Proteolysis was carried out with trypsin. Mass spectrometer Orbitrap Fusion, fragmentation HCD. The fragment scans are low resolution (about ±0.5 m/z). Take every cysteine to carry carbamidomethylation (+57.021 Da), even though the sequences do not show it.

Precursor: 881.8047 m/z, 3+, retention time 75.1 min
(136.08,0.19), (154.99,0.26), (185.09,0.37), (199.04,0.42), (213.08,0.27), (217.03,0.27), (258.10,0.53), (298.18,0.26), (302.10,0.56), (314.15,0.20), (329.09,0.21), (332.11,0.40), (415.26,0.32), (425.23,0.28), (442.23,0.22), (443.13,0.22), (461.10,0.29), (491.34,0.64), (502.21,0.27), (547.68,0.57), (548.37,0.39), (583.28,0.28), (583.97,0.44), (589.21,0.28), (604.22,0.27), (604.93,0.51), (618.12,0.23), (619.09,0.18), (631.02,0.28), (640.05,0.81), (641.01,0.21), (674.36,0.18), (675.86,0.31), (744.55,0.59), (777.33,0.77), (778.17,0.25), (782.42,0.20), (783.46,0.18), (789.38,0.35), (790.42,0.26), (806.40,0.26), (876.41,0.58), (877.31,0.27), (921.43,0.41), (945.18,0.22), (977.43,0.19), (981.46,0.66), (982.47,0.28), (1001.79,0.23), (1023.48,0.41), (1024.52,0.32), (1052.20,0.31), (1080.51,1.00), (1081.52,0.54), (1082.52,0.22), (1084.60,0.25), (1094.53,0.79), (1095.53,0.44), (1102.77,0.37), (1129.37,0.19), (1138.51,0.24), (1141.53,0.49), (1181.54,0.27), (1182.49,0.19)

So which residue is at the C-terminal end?
Lysine [K].

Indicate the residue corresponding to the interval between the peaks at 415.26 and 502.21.
With a residue mass of 87.03, serine (S) matches the gap of 86.95.

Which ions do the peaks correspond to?
| m/z | ion |
|---|---|
| 154.99 | y1 |
| 302.10 | y2 |
| 415.26 | y3 |
| 502.21 | y4 |
| 589.21 | y5 |
| 789.38 | y7 |
| 876.41 | y8 |
| 1023.48 | y9 |
| 1080.51 | y10 |
| 1181.54 | y11 |
| 981.46 | b9 |
| 491.34 | b9(2+) |
| 1094.53 | b10 |
| 547.68 | b10(2+) |
| 604.22 | b11(2+) |
| 640.05 | b12(2+) |
| 782.42 | b15(2+) |
| 674.36 | y13-H2O(2+) |
| 631.02 | b12-H2O(2+) |
| 877.31 | y8 iso1 |
| 982.47 | b9 iso1 |
| 1024.52 | y9 iso1 |
| 1081.52 | y10 iso1 |
| 1095.53 | b10 iso1 |

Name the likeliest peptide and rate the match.
- LR(+10)DIGTDEAILALATGFSAESSLFK(+8) | firm